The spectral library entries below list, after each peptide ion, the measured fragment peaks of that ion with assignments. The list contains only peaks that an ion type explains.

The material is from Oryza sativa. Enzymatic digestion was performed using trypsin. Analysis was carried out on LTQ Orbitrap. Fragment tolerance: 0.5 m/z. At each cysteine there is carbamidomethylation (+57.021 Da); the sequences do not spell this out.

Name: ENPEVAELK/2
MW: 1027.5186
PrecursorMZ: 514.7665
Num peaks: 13
225.94 8 b2-H2O
244.09 9 b2
260.17 14 y2
371.21 1 y3-H2O
389.19 19 y3
393.29 100 y7++
452.11 18 b4-H2O
460.32 61 y4
505.63 24 p-H2O++
559.45 16 y5
688.35 6 y6
751.17 18 b7-H2O
785.38 57 y7
Match confidence: 0.99

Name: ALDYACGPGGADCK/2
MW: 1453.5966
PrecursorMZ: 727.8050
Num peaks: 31
300.07 8 b3
307.16 21 y2
422.32 16 y3
435.16 8 a4
493.18 7 y4
506.04 6 a5
534.19 21 b5
550.25 14 y5
578.16 17 y11++
607.19 4 y6
635.67 32 y12++
666.20 5 a6
676.20 5 b6-H2O
692.27 6 y13++
694.12 40 b6
704.29 46 y7
718.79 16 p-H2O++
743.27 7 y8-H2O
751.21 14 b7
761.30 91 y8
903.20 5 y9-H2O
904.39 13 y9-NH3
921.30 100 y9
962.42 8 b10
992.35 64 y10
1015.30 7 b11-H2O
1033.28 21 b11
1130.24 6 b12-H2O
1155.45 20 y11
1270.28 12 y12
1308.30 11 b13
Match confidence: 0.99

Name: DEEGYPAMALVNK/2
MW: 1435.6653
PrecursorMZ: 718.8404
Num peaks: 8
345.97 36 a3
360.24 21 y3
473.37 18 y4
544.35 15 y5
594.17 36 b5
709.93 15 p-H2O++
843.42 100 y8
964.31 15 b9
Match confidence: 0.99

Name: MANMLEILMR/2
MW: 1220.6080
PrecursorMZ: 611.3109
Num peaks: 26
203.02 5 b2
306.23 54 y2
317.19 15 b3
419.35 47 y3
448.13 13 b4
510.23 6 y8++
532.36 38 y4
544.17 17 b5-NH3
561.14 28 b5
602.52 9 p-H2O++
661.43 100 y5
662.46 6 y5 isotope
673.17 14 b6-NH3
690.29 17 b6
774.53 88 y6
775.70 7 y6 isotope
786.19 20 b7-NH3
803.18 14 b7
899.36 26 b8-NH3
905.50 22 y7
916.30 39 b8
917.32 5 b8 isotope
1019.46 39 y8
1020.49 5 y8 isotope
1047.41 16 b9
1090.64 10 y9
Match confidence: 0.99